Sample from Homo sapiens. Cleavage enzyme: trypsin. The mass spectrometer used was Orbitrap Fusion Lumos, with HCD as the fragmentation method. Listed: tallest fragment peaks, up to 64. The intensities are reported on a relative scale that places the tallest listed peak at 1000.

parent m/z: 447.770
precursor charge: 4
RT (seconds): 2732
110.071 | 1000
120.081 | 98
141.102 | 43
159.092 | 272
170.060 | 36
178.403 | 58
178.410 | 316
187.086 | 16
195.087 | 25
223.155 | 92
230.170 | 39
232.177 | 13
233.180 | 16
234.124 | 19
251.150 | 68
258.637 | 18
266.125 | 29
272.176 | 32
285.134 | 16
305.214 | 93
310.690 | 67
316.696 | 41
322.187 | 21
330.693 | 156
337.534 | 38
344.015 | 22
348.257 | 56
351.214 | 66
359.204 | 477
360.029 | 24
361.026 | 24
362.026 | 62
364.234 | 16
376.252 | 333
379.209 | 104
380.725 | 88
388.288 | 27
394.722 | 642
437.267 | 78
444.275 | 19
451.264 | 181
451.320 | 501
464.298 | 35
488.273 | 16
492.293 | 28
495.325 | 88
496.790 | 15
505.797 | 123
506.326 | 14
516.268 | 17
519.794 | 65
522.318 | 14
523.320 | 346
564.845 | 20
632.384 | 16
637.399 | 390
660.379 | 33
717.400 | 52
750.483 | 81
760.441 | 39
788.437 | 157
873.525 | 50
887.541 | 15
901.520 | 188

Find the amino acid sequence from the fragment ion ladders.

Precursor neutral mass is 1787.051 Da (m/z 447.770, charge state 4+).

y series, reading in from the C-terminus, initial value water plus a proton (19.018):
y1 451.320: +432.302 = K(+304.21)
y2 637.399: +186.079 = W
y3 750.483: +113.084 = L/I
y4 887.541: +137.058 = H
From the last y ion to the intact peptide (MH+): 900.52 = a stretch that the mass alone does not identify

Here is the b series, read from the N-terminus and starting from a proton (1.007):
b1 376.252: +375.245 = A with the terminal +304.21
b2 523.320: +147.068 = F
b3 660.379: +137.059 = H
b4 717.400: +57.021 = G
b5 788.437: +71.037 = A
b6 901.520: +113.083 = L/I

The matching sequence is (+304.21)-AFHGALHLWK(+304.21), which has a calculated mass of 1787.049 Da. The masses do not tell L from I, so that choice is not read from the ladders.

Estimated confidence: firm
Fragment matches: 110.071 is immonium H; 120.081 is immonium F; 159.092 is immonium W; 195.087 is int HG; 223.155 is int LH-CO; 251.150 is int LH; 266.125 is int HGA; 285.134 is int FH; 305.214 is tag ion; 310.690 is y2-NH3²⁺; 322.187 is int ALH; 330.693 is b3²⁺; 348.257 is a1; 359.204 is b4²⁺; 364.234 is int LHL; 376.252 is b1; 379.209 is int HGAL; 394.722 is b5²⁺; 444.275 is y4²⁺; 451.264 is b6²⁺; 451.320 is y1; 495.325 is a2; 519.794 is b7²⁺; 523.320 is b2; 564.845 is y7²⁺; 632.384 is a3; 637.399 is y2; 660.379 is b3; 717.400 is b4; 750.483 is y3; 760.441 is a5; 788.437 is b5; 873.525 is a6; 887.541 is y4; 901.520 is b6